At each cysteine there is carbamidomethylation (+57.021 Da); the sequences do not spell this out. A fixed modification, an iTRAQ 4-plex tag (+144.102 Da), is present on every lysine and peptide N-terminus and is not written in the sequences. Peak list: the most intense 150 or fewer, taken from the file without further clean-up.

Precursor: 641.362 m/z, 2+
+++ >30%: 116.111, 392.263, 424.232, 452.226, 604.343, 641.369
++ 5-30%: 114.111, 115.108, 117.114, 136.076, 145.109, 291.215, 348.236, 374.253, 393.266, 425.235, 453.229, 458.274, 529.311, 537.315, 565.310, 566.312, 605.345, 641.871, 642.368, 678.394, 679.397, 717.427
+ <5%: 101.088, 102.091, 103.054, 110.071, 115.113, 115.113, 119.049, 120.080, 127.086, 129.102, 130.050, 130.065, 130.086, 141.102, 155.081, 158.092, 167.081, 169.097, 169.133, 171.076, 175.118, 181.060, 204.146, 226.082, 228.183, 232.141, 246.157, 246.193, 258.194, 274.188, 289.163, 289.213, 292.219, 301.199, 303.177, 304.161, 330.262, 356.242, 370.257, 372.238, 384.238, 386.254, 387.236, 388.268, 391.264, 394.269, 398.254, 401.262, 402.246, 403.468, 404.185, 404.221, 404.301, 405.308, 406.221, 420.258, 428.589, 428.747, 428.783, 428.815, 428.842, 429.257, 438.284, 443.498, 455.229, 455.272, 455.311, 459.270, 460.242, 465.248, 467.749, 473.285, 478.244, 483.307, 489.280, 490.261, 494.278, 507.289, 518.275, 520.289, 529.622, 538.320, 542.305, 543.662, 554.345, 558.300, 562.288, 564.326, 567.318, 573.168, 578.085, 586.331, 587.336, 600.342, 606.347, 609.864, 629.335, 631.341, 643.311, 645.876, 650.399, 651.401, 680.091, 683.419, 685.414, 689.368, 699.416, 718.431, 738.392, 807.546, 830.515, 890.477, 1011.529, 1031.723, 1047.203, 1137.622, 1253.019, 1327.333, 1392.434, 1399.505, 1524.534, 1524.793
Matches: {"SGYLLPDTK": "90%"}
Modifications: only the fixed ones | Elemental formula: C53[13C]6H96N12[15N]2O17 | Matched intensity: 80% | Bond coverage: 8 of 8 | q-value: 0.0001 | Protein match: Endoplasmin (HSP90B1, P14625) | Protein positions: 725-733 | Neutral mass: 1280.709 Da | Order not shown by the fragments: none
Peak identities:
  291.215 y1+
  392.263 y2+
  507.289 y3+
  604.343 y4+
  717.427 y5+
  830.515 y6+
  232.141 b1+
  289.163 b2+
  452.226 b3+
  565.310 b4+
  678.394 b5+
  890.477 b7+
  274.188 y1-NH3+
  374.253 y2-H2O+
  489.280 y3-H2O+
  490.261 y3-NH3+
  586.331 y4-H2O+
  699.416 y5-H2O+
  204.146 a1+
  424.232 a3+
  537.315 a4+
  650.399 a5+
  641.369 p++
  136.076 immonium Y
  145.109 tag ion
  114.111 tag reporter
  115.108 tag reporter
  115.113 tag reporter
  115.113 tag reporter
  116.111 tag reporter
  117.114 tag reporter
  292.219 y1+ 13C
  393.266 y2+ 13C
  394.269 y2+ 13C2
  425.235 a3+ 13C
  453.229 b3+ 13C
  538.320 a4+ 13C
  566.312 b4+ 13C
  567.318 b4+ 13C2
  587.336 y4-H2O+ 13C
  605.345 y4+ 13C
  606.347 y4+ 13C2
  641.871 p++ 13C
  642.368 p++ 13C2
  651.401 a5+ 13C
  679.397 b5+ 13C
  718.431 y5+ 13C

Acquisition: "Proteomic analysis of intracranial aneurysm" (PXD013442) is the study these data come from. The sample derives from Homo sapiens. Recorded for this sample: material: brain vessel tissue; groups in itraq mix: control and three intracranial aneurysm subgroups (pooled). The protease here was trypsin. The mass spectrometer used was LTQ Orbitrap, with HCD as the fragmentation method.